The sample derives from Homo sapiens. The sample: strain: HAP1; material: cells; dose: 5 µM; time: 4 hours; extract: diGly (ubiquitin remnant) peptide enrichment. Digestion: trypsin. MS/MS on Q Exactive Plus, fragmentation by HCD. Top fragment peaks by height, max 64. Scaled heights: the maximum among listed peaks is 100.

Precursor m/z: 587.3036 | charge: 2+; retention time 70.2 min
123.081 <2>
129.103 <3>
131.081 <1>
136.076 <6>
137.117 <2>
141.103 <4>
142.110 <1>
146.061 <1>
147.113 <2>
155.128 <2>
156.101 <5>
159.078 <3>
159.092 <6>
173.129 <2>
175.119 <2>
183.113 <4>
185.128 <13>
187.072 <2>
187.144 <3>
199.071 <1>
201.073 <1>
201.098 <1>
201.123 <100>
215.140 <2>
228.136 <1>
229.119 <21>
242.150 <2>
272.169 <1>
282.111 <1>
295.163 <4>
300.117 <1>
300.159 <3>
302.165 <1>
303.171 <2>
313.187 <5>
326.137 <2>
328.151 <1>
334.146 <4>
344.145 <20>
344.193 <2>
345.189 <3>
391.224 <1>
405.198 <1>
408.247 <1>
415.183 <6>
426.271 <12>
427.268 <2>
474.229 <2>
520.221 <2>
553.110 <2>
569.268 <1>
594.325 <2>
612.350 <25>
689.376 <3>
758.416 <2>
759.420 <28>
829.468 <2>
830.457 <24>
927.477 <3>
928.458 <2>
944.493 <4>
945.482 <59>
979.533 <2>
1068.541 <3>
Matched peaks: y1 = 185.128 | y2 = 313.187 | y3 = 426.271 | y4 = 612.350 | y5 = 759.420 | y6 = 830.457 | y7 = 945.482 | b2 = 229.119 | b3 = 344.145 | b4 = 415.183 | y7-H2O = 927.477 | y7-NH3 = 928.458 | b3-H2O = 326.137 | a2 = 201.123 | DA-CO internal = 159.078 | DA internal = 187.072 | LQ internal = 242.150 | DAFW internal = 520.221 | imm. W = 159.092
Potential peptides:
* DIDAFWLQR[+10.0083]: very high, 99%
Matched intensity: 77% | Cleavages seen: 7 of 8 | Protein: U5 small nuclear ribonucleoprotein 200 kDa helicase (SNRNP200, O75643) | Measured neutral mass: 1172.593 Da | Order not fixed by the main ion series: D1-I2